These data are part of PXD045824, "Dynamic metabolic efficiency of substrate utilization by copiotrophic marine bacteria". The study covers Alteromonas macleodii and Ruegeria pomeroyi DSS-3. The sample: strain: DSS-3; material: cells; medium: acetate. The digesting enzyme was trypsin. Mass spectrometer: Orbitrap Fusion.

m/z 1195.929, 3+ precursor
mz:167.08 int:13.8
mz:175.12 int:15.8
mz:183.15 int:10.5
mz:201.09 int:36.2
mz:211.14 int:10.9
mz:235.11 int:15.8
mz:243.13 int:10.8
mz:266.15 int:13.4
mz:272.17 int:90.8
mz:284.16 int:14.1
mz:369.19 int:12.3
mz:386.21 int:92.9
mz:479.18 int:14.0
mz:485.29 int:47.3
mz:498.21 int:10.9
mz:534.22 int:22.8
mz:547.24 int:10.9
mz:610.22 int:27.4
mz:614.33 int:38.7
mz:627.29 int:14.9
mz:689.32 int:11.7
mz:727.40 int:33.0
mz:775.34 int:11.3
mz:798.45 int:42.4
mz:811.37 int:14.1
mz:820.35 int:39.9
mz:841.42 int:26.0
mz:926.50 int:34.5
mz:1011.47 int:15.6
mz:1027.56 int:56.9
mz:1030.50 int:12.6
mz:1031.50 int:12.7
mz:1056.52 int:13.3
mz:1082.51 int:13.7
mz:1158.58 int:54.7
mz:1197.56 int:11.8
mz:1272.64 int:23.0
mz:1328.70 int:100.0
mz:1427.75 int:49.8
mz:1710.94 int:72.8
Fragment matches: 175.12 = y1 | 272.17 = y2 | 386.21 = y3 | 485.29 = y4 | 614.33 = y5 | 727.40 = y6 | 798.45 = y7 | 926.50 = y8 | 1027.56 = y9 | 1158.58 = y10 | 1328.70 = y12 | 1427.75 = y13 | 1710.94 = y16 | 235.11 = b2 | 479.18 = b4 | 610.22 = b5 | 820.35 = b7 | 1030.50 = b9 | 369.19 = y3-NH3 | 183.15 = internal-PL-CO | 211.14 = internal-PL | 243.13 = internal-LE | 266.15 = internal-PSV-H2O | 284.16 = internal-PSV | 627.29 = internal-PIAC[Carbamidomethyl]GQ | 1031.50 = b9 isotope
Ranked matches:
* AYEDMPLPIAC[Carbamidomethyl]GQTISQPSVVGLMTQALEVNPR [0.99]
Modifications: carbamidomethylation on C11
Theoretical neutral mass: 3584.7677 Da
Matched intensity: 80%
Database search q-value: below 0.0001
Protein match: Protein-L-isoaspartate O-methyltransferase (pcm, Q5LQ09)
Measured neutral mass: 3584.765 Da
Residues whose order the peaks leave open: A1-Y2, E3-D4, P6-L7, P8-I9, A10-Q17, P18-V20, G22-L23